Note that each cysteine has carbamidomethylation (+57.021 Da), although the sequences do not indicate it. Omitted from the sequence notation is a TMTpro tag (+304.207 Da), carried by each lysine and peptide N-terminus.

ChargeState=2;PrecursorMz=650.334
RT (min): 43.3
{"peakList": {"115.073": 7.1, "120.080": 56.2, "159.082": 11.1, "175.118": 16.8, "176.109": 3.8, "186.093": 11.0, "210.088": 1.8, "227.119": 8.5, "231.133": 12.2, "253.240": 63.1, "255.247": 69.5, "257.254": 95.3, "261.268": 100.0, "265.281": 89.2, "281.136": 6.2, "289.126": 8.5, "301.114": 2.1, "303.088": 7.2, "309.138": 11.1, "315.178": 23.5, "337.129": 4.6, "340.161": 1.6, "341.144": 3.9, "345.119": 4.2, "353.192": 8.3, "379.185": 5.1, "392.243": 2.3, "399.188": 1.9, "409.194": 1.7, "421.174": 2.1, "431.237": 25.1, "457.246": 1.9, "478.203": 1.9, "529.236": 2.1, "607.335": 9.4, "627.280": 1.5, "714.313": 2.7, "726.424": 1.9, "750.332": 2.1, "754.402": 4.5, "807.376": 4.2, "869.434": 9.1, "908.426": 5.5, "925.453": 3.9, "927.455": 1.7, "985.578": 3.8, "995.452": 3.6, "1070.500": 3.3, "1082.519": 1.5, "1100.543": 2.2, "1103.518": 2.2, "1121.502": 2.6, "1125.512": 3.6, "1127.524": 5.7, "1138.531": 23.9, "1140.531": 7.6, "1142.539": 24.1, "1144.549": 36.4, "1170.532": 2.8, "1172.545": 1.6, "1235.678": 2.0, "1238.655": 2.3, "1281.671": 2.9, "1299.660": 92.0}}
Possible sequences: {"STGGFDGQAR": "fairly high"}
Modified residues: only the fixed ones
Elemental formula: C48[13C]7H87N15[15N]2O19
Calculated monoisotopic mass: 1298.6540 Da
Intensity explained: 24%
Backbone bonds with an ion: 6 of 9
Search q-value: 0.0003
Peptide ends: one end was not made by the enzyme
Stretches of unproven order: G7-A9
Marked peaks: 1299.660: p; 120.080: F immonium; 431.237: y4; 175.118: y1; 607.335: b4; 869.434: b6; 908.426: y9; 754.402: b5; 807.376: y8; 392.243: b1; 529.236: y5-NH3

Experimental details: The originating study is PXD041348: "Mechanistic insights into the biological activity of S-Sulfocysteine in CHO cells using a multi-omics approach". Derived from Cricetulus griseus. Conditions of this sample: run type: fraction series; strain: CHO-K1 GS; material: cells; extract: tryptic peptides, high pH reversed-phase fraction; fraction: fraction 2. Proteins were proteolysed with trypsin. Analysis was carried out on timsTOF Pro.